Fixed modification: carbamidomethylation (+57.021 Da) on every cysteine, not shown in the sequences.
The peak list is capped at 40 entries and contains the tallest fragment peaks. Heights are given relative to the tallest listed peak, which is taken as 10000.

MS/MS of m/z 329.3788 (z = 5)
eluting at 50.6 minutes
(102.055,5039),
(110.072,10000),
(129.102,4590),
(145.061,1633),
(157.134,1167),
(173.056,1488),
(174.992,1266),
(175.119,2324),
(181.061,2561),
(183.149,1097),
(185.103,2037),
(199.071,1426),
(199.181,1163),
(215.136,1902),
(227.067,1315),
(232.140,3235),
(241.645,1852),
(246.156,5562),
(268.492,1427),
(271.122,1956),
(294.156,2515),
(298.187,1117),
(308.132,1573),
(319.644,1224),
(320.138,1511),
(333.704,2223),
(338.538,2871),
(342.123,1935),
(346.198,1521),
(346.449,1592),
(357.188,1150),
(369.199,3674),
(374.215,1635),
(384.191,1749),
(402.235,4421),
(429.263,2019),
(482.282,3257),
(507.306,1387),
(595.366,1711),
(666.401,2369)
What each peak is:
175.119 y1 +R
232.140 y2 +G
369.199 y3 +H
185.103 y3++
482.282 y4 +L
241.645 y4++
595.366 y5 +L
298.187 y5++
666.401 y6 +A
333.704 y6++
402.235 y7++ +H
268.492 y7+++
507.306 y9++ +PL
338.538 y9+++
227.067 b2-NH3
102.055 immonium E
110.072 immonium H
Likeliest peptide: QDEEKPLHALLHGR
How sure: secure, 99%
Also possible: n/a
Chemical formula: C71H115N23O22 | Mass error: -0.7 ppm | Matched intensity: 53% | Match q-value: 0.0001 | Protein's organism: Macaca mulatta

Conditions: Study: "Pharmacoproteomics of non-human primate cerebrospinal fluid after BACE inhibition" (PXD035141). Species: Macaca mulatta. Conditions of this sample: material: cerebrospinal fluid. Digest: trypsin. MS instrument: Q Exactive | fragmentation: HCD.